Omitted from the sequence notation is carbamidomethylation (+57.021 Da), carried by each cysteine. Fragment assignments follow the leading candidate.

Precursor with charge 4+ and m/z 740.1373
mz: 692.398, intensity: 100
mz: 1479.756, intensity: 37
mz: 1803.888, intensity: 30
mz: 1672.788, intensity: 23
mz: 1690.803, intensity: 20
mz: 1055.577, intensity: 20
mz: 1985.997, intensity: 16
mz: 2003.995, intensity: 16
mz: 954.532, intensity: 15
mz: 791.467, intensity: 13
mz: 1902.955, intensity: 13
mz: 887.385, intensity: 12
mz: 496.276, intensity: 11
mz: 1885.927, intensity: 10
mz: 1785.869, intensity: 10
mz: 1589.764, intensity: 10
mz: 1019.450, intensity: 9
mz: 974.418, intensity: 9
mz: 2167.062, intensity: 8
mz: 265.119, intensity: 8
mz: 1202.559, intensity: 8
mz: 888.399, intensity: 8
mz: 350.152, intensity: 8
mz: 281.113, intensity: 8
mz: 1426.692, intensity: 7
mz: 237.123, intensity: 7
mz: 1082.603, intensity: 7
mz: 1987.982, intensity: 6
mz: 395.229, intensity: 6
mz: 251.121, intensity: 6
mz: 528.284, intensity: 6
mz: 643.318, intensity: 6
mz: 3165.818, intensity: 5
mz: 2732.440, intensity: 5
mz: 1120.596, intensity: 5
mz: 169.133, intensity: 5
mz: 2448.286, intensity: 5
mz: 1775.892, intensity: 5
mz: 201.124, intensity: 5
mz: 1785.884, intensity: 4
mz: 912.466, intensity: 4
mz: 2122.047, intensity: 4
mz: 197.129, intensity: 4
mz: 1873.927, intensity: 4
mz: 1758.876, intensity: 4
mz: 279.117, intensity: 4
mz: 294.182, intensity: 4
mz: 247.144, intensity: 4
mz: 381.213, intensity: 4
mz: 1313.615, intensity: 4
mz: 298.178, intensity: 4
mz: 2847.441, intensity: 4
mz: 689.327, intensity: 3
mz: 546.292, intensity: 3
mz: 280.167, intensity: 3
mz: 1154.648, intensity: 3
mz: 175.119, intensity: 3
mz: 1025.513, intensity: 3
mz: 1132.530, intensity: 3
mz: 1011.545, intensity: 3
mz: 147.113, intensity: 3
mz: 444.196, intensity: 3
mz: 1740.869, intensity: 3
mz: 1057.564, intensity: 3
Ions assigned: 175.119: y1; 528.284: y8++; 954.532: y7; 1055.577: y8; 1885.927: b16-NH3; 1902.955: b16; 1985.997: b17-H2O; 2003.995: b17
What it could be:
- LQYLAFMQPHLLGNEFTHLEFPRR (prob. 0.60)

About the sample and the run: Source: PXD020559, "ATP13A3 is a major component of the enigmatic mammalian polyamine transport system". The sample was prepared from Cricetulus griseus. Recorded for this sample: strain: CHO cells; material: cells; extract: membrane fraction. Proteolysis was carried out with trypsin. The measurements were made on Q Exactive HF. The peak lists were processed by MaxQuant, which moves fragments of known charge to their 1+ m/z.